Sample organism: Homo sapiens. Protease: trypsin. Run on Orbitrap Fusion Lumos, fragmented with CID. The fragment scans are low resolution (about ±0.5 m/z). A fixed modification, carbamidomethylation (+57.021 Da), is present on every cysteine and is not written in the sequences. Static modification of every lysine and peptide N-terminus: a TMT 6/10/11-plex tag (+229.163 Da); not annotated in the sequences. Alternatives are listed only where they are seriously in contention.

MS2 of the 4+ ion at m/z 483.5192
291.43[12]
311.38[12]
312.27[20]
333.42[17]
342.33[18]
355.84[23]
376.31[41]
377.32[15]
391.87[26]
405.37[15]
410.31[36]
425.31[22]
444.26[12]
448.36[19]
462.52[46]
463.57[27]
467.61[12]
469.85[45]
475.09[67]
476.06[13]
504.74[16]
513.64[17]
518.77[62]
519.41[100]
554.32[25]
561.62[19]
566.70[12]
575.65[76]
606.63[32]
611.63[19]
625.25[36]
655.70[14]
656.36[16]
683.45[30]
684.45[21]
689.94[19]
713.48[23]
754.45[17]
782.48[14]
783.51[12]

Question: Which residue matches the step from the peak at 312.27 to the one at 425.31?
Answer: Subtraction gives 113.04, which matches the residue mass of leucine or isoleucine (L/I) (113.08).

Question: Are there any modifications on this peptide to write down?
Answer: No modification to report.

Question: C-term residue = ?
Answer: R, that is, arginine.

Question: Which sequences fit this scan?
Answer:
* VDHEVNLLVEEIHR (confidence 99%)

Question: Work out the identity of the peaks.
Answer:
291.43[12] b(3)++
311.38[12] unknown
312.27[20] y(2)
333.42[17] unknown
342.33[18] y(5)++
355.84[23] b(4)++
376.31[41] unknown
377.32[15] unknown
391.87[26] y(6)++
405.37[15] b(5)++
410.31[36] unknown
425.31[22] y(3)
444.26[12] b(2)
448.36[19] y(7)++
462.52[46] b(6)++
463.57[27] unknown
467.61[12] unknown
469.85[45] unknown
475.09[67] unknown
476.06[13] unknown
504.74[16] y(8)++
513.64[17] unknown
518.77[62] b(7)++
519.41[100] unknown
554.32[25] y(4)
561.62[19] unknown
566.70[12] unknown
575.65[76] b(8)++
606.63[32] unknown
611.63[19] y(10)++
625.25[36] b(9)++
655.70[14] unknown
656.36[16] unknown
683.45[30] y(5)
684.45[21] unknown
689.94[19] unknown
713.48[23] unknown
754.45[17] unknown
782.48[14] y(6)
783.51[12] unknown

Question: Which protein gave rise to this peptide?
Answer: Costars family protein ABRACL (ABRACL, Q9P1F3), residues 3 to 16.